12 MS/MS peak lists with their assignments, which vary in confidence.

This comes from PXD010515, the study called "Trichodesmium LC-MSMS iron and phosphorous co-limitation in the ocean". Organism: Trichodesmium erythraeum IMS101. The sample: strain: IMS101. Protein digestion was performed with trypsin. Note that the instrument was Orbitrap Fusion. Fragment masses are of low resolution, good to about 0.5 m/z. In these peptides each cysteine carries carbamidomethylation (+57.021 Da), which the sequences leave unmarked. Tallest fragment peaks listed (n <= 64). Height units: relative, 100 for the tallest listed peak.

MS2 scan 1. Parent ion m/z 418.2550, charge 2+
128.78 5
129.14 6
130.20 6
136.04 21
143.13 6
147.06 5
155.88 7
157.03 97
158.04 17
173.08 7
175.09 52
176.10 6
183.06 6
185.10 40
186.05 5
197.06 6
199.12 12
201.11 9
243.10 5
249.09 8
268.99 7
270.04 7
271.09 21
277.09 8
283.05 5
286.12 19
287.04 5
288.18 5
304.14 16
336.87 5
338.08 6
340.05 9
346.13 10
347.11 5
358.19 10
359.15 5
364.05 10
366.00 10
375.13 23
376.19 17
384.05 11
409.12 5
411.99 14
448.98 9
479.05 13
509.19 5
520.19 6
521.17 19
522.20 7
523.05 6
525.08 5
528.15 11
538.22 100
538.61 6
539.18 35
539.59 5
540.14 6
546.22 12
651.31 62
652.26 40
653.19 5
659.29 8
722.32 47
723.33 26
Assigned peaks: {"175.09": "y1 +R", "288.18": "y2 +L", "375.13": "y3 +S", "538.22": "y4 +Y", "651.31": "y5 +I", "722.32": "y6 +A", "185.10": "b2 +LA", "271.09": "y2-NH3", "358.19": "y3-NH3", "521.17": "y4-NH3", "157.03": "a2", "136.04": "Y immonium", "522.20": "y4-NH3 iso1", "723.33": "y6 iso1"}
Best match: LAIYSLR
Assignment confidence: 99%
Modifications: none; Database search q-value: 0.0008

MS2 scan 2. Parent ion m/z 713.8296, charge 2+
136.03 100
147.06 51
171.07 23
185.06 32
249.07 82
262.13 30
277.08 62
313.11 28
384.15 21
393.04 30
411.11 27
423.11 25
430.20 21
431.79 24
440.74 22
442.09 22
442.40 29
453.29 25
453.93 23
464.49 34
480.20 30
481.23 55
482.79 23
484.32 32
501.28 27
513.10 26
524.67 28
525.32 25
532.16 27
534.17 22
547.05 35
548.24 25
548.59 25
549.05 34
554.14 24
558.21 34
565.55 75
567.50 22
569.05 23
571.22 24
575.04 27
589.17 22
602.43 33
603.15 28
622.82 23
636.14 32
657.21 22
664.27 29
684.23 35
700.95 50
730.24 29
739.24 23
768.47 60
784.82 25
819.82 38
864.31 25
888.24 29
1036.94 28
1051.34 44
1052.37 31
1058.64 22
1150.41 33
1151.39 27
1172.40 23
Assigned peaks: {"147.06": "y1 +K", "262.13": "y2 +D", "393.04": "y3 +M", "480.20": "y4 +S", "1051.34": "y9", "1150.41": "y10 +V", "277.08": "b2 +YL", "249.07": "a2", "1052.37": "y9 iso1", "1151.39": "y10 iso1"}
Best match: YLVDNDNLSMDK
Assignment confidence: 99%
Modifications: none; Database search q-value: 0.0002

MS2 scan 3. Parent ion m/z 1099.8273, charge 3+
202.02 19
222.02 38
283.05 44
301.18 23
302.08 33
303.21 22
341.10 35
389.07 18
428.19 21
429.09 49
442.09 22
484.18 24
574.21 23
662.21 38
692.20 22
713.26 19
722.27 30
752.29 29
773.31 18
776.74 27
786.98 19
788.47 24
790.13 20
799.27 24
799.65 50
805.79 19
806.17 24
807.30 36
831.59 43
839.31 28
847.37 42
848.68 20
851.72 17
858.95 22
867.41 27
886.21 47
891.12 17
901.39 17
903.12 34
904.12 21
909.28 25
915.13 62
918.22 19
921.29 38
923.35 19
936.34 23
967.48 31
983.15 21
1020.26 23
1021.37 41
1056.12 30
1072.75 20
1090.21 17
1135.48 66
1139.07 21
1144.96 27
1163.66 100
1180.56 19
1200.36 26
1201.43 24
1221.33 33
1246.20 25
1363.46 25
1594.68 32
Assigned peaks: {"806.17": "y6", "921.29": "y7 +D", "1020.26": "y8 +V", "1135.48": "y9 +D", "1363.46": "y11 +DL", "1221.33": "y22++", "202.02": "b2 +NS", "301.18": "b3 +V", "283.05": "b3-H2O", "839.31": "b8-H2O", "967.48": "y26+++ or b10-H2O"}
Best match: NSVPENSEAGTVIGTFTTEDLDVDDSHEYR
Assignment confidence: 90%
Modifications: none; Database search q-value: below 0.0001

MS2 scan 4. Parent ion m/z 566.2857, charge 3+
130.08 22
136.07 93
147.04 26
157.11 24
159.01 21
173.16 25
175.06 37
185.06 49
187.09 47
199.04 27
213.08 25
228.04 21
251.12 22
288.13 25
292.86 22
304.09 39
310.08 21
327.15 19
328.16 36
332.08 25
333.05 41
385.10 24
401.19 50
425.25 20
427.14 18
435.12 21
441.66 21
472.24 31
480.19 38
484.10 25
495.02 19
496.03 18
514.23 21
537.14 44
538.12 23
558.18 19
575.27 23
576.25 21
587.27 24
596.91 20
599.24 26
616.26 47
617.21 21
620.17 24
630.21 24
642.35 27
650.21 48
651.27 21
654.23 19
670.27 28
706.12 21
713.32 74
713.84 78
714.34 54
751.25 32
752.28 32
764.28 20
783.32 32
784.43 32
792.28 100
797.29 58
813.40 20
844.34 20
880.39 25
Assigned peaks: {"147.04": "y1 +K", "333.05": "y3 +GE", "480.19": "y4 +F", "537.14": "y5 +G", "650.21": "y6 +L", "751.25": "y7 +T", "880.39": "y8 +E", "792.28": "y14++", "213.08": "b2 +IV", "327.15": "b3 +N", "654.23": "b6 +PET", "310.08": "b3-NH3", "185.06": "a2", "136.07": "Y immonium", "651.27": "y6 iso1"}
Best match: IVNPETYETLGFGEK
Assignment confidence: 99%
Modifications: none; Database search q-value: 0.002

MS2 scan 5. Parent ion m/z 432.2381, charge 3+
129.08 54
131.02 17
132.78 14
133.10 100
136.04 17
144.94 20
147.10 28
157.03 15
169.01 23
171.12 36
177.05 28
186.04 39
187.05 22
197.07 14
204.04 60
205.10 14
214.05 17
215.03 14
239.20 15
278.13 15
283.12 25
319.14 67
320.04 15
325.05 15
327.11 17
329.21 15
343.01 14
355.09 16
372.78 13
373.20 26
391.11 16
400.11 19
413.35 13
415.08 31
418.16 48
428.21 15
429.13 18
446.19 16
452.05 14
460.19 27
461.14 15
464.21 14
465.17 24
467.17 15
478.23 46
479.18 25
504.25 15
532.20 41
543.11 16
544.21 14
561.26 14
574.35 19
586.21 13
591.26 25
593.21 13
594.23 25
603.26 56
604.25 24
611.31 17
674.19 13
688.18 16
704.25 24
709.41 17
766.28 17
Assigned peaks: {"147.10": "y1 +K", "204.04": "y2 +G", "319.14": "y3 +D", "418.16": "y4 +V", "532.20": "y5 +N", "603.26": "y6 +A", "704.25": "y7 +T", "391.11": "b3 +KYV", "478.23": "b4 +S", "591.26": "b5 +I", "129.08": "y1-H2O", "186.04": "y2-H2O", "460.19": "b4-H2O", "373.20": "b3-H2O or b7-H2O++", "400.11": "y4-H2O or y8-H2O++", "136.04": "Y immonium", "604.25": "y6 iso1"}
Best match: KYVSITANVDGK
Assignment confidence: 99%
Modifications: none; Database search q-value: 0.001

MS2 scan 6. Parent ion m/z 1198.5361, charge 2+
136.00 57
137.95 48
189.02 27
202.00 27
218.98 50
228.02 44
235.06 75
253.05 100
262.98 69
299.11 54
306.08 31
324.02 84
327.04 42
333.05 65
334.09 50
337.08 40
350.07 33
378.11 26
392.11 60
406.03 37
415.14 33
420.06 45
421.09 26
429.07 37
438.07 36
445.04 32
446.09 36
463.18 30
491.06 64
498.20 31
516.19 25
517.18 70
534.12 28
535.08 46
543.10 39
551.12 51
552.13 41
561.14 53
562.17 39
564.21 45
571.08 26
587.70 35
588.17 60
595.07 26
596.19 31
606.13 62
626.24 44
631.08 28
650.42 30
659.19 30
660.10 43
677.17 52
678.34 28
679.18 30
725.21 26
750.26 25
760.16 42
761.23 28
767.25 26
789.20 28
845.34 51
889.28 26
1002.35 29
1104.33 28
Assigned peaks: {"253.05": "y2 +M[Oxidation]S", "324.02": "y3 +A", "438.07": "y4 +N", "551.12": "y5 +I", "650.42": "y6 +V", "262.98": "b2 +DM[Oxidation]", "350.07": "b3 +S", "535.08": "b5 +GQ", "606.13": "b6 +A", "677.17": "b7 +A", "534.12": "y5-NH3", "588.17": "b6-H2O", "659.19": "b7-H2O", "660.10": "b7-NH3", "889.28": "b9-H2O", "1002.35": "b10-H2O", "1104.33": "b11-NH3", "235.06": "a2", "750.26": "a8", "136.00": "Y immonium", "678.34": "b7 iso1"}
Best match: DM[Oxidation]SGQAATELTAYLDYVINAM[Oxidation]S
Assignment confidence: 90%
Modifications: oxidation on M2 and oxidation on M21; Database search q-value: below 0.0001

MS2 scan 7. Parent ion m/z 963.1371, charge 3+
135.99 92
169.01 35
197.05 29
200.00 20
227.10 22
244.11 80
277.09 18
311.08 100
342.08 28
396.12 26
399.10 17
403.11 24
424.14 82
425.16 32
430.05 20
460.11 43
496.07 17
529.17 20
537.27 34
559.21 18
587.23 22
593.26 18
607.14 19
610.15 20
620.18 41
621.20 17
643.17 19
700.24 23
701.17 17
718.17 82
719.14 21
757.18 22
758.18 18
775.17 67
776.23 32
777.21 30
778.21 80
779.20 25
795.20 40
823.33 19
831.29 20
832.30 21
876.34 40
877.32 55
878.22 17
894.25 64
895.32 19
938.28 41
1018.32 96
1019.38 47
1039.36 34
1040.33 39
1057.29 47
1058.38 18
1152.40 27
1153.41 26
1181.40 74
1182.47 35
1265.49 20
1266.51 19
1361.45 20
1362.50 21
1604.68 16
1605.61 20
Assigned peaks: {"244.11": "y2 +PK", "620.18": "y5 +NFD", "1018.32": "y9", "1181.40": "y10 +Y", "1604.68": "y14", "795.20": "b7", "894.25": "b8 +V", "1057.29": "b9 +Y", "529.17": "b9++", "227.10": "y2-NH3", "342.08": "y3-NH3", "718.17": "y6-NH3", "403.11": "b3-NH3", "460.11": "b4-NH3", "607.14": "b5-NH3", "778.21": "b7-NH3", "877.32": "b8-NH3", "1039.36": "b9-H2O", "1040.33": "b9-NH3", "1152.40": "b10-H2O", "1265.49": "b11-H2O or b22++", "135.99": "Y immonium", "621.20": "y5 iso1", "719.14": "y6-NH3 iso1", "779.20": "b7-NH3 iso1", "878.22": "b8-NH3 iso1", "895.32": "b8 iso1", "1019.38": "y9 iso1", "1058.38": "b9 iso1", "1182.47": "y10 iso1"}
Best match: QQYGFNGVYLLPVNLYGPEDNFDPK
Assignment confidence: 90%
Modifications: none; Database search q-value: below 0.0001

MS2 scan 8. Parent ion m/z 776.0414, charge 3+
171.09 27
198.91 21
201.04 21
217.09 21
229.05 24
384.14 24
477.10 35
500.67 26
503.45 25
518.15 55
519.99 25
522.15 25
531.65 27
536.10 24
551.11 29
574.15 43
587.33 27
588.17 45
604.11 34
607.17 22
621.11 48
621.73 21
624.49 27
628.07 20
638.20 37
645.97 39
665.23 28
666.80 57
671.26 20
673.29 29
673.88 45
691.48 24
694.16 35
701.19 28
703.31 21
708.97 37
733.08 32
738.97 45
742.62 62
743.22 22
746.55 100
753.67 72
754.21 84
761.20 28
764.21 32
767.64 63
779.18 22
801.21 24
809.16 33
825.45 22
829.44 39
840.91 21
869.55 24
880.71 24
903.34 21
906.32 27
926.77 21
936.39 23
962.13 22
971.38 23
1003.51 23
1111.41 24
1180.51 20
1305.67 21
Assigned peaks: {"936.39": "y8", "971.38": "y18++", "574.15": "b10++", "1003.51": "b19-H2O++"}
Best match: WVVATFADQEVSGAAQAYEQR
Assignment confidence: 60%

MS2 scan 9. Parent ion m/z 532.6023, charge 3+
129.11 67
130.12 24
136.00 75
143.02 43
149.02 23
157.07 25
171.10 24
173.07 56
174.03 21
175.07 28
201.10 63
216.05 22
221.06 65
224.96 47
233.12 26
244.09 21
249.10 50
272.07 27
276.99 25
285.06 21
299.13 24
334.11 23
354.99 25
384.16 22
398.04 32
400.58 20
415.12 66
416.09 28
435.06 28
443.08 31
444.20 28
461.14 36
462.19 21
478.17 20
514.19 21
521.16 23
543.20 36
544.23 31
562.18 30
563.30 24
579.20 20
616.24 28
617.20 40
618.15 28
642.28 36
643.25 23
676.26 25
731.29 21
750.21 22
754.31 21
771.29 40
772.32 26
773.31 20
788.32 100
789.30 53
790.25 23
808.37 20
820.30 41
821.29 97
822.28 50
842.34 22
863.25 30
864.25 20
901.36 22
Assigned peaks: {"415.12": "y4", "543.20": "y5 +K", "272.07": "y5++", "642.28": "y6 +V", "771.29": "y7 +E", "842.34": "y8 +A", "754.31": "b6", "244.09": "y2-NH3", "443.08": "a3", "478.17": "y9++ or b8++", "136.00": "Y immonium", "772.32": "y7 iso1"}
Best match: CM[Oxidation]YLGIAEVKPGNK
Assignment confidence: 99%
Modifications: oxidation on M2; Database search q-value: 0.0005

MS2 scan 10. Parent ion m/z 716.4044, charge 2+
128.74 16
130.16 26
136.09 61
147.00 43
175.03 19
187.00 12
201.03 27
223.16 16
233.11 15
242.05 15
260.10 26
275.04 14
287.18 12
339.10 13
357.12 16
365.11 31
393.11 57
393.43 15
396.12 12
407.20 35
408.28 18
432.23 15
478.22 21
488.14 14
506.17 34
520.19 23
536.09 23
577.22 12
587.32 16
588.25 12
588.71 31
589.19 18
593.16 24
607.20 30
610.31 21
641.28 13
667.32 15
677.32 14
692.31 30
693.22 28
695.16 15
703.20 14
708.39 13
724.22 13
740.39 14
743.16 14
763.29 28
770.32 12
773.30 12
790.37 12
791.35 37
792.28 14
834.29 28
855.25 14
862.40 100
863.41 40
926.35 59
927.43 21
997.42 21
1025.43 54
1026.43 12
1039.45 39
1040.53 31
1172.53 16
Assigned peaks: {"147.00": "y1 +K", "260.10": "y2 +I", "407.20": "y3 +F", "641.28": "y5 +AY", "740.39": "y6 +V", "855.25": "y7 +D", "926.35": "y8 +A", "1039.45": "y9 +I", "520.19": "y9++", "588.71": "y10++ +H", "393.11": "b4", "506.17": "b5 +I", "577.22": "b6 +A", "692.31": "b7 +D", "791.35": "b8 +V", "862.40": "b9 +A", "1025.43": "b10 +Y", "1172.53": "b11 +F", "242.05": "y2-H2O", "488.14": "b5-H2O", "773.30": "b8-H2O", "365.11": "a4", "478.22": "a5", "997.42": "a10", "136.09": "Y immonium", "792.28": "b8 iso1", "863.41": "b9 iso1", "927.43": "y8 iso1", "1026.43": "b10 iso1", "1040.53": "y9 iso1"}
Best match: VGVHIADVAYFIK
Assignment confidence: 99%
Modifications: none; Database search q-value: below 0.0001

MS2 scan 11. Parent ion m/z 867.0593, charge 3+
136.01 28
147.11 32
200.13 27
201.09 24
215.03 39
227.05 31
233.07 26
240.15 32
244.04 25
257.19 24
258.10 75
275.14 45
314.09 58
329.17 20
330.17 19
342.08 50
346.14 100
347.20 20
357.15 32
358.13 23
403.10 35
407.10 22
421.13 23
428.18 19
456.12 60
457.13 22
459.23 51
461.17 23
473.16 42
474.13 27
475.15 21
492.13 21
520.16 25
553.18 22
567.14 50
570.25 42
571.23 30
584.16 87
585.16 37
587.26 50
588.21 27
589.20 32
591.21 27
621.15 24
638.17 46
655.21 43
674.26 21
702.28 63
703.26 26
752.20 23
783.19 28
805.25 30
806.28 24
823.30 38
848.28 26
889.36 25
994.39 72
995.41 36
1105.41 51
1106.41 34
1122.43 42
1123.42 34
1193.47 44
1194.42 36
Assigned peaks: {"147.11": "y1 +K", "275.14": "y2 +Q", "346.14": "y3 +A", "459.23": "y4 +L", "587.26": "y5 +Q", "702.28": "y6 +D", "994.39": "y8 +EY", "1122.43": "y9 +Q", "1193.47": "y10 +A", "889.36": "y15++", "233.07": "b2 +MT", "461.17": "b4 +VE", "589.20": "b5 +Q", "752.20": "b6 +Y", "823.30": "b7 +A", "329.17": "y3-NH3", "848.28": "y7-NH3", "215.03": "b2-H2O", "314.09": "b3-H2O", "805.25": "b7-H2O", "136.01": "Y immonium", "703.26": "y6 iso1", "995.41": "y8 iso1", "1123.42": "y9 iso1", "1194.42": "y10 iso1"}
Best match: MTVEQYAPEDNQAQEYDQLAQK
Assignment confidence: 99%
Modifications: none; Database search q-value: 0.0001

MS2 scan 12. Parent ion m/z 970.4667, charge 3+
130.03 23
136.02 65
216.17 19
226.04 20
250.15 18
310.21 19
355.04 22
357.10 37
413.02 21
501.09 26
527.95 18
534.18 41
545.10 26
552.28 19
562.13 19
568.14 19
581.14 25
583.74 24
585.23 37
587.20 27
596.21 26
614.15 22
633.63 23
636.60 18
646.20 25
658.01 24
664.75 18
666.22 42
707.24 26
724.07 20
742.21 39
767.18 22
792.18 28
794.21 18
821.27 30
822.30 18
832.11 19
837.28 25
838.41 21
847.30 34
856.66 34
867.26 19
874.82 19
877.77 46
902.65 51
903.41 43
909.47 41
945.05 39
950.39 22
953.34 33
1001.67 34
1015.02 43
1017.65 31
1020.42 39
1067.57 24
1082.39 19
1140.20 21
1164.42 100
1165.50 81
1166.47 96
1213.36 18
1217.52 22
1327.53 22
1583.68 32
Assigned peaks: {"310.21": "y2 +YK", "666.22": "y5 +DQL", "767.18": "y6 +T", "953.34": "y8 +SV", "1067.57": "y9 +N", "1164.42": "y10 +P", "1327.53": "y11 +Y", "501.09": "b4", "614.15": "b5 +I", "527.95": "b9++", "792.18": "b14++", "130.03": "y1-NH3", "226.04": "b2-H2O", "355.04": "b3-NH3", "596.21": "b5-H2O", "950.39": "b8-NH3", "534.18": "y9++ or y4-NH3", "136.02": "Y immonium", "1165.50": "y10 iso1"}
Best match: NEQEIDTHSSITLNYPNSVTDQLYK
Assignment confidence: 90%
Modifications: none; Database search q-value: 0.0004